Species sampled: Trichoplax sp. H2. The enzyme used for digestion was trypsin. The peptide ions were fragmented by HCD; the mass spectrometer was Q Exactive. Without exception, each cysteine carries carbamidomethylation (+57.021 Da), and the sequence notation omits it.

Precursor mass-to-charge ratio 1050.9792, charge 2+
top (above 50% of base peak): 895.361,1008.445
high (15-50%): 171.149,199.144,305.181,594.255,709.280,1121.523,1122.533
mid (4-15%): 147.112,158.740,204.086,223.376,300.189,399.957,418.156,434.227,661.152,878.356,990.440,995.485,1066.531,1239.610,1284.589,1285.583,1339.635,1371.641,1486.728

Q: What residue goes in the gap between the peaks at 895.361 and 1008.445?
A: The step is 113.084; leucine or isoleucine (L/I) has residue mass 113.084 and matches it.

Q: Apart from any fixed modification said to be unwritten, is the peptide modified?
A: None.

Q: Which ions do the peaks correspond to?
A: 147.112 -> y1; 171.149 -> a2; 199.144 -> b2; 300.189 -> b3; 305.181 -> y3; 434.227 -> y4; 594.255 -> y5; 709.280 -> y6; 895.361 -> y7; 990.440 -> y8-H2O; 1008.445 -> y8; 1121.523 -> y9; 1122.533 -> y9 13C; 1284.589 -> y10; 1285.583 -> y10 13C

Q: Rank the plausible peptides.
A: VVTGSGDNSYIIWDCETGK (firm)

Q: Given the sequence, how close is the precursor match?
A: The m/z should be 1050.9808 in theory, so the error is -1.5 ppm.

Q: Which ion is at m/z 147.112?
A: m/z 147.112: y1, the last residue (K), charge 1+.